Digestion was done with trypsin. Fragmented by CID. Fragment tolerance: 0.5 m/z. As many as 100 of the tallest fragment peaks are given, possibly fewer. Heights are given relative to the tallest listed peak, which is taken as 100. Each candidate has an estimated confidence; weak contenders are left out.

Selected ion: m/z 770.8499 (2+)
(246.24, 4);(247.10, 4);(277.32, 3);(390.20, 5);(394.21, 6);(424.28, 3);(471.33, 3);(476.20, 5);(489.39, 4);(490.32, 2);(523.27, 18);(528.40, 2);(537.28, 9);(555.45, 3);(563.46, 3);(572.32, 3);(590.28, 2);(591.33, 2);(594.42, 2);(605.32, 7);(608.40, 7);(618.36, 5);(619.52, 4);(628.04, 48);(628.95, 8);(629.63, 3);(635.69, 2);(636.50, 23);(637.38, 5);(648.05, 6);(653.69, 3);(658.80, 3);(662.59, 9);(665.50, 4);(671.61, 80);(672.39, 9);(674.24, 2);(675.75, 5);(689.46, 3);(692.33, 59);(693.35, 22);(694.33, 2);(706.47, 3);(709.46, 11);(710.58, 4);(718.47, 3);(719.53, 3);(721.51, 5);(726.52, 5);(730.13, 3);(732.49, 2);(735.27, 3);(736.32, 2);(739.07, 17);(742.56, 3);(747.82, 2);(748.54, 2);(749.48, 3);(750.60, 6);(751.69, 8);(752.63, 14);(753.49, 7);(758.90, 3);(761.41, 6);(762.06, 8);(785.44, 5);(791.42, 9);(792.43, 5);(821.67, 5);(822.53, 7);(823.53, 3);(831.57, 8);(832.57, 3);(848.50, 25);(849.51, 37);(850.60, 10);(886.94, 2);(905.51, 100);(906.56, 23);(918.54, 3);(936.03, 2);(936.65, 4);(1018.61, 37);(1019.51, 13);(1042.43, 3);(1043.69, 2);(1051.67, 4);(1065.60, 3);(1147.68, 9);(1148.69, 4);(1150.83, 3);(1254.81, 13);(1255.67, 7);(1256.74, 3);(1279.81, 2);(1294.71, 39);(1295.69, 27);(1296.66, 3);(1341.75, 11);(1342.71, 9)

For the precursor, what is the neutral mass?
The value is 1539.685 Da, the product of (m/z − 1.00728) and 2.

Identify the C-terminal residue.
Arginine, i.e. R.

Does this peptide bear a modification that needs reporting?
Yes. On the peptide: oxidation on M2.

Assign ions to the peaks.
y9 = 905.51 | y6 = 692.33 | y12 = 1294.71 | y10 = 1018.61 | b8 = 849.51 | b12 = 1295.69 | y8 = 848.50 | b5 = 636.50 | y9 isotope = 906.56 | b4 = 523.27 | y10 isotope = 1019.51 | b8 isotope = 850.60 | y11 = 1147.68 | y7 = 791.42 | parent-H2O++ = 762.06 | y5 = 605.32 | a5 = 608.40 | b3 = 394.21 | b7 = 750.60 | b5 isotope = 637.38 | y7 isotope = 792.43 | b5-H2O = 618.36 | a6 = 665.50 | b9 = 936.65 | y2 = 246.24 | y11 isotope = 1148.69 | b10 = 1065.60 | b9-H2O = 918.54 | b12 isotope = 1296.66 | b7-H2O = 732.49

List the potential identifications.
VM(+15.99)FEIGGVSEDDAR
Est. probability: 99%

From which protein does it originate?
Large ribosomal subunit protein uL16 (rplP, A0A1M5ZRV6, Butyrivibrio fibrisolvens), residues 102 to 115.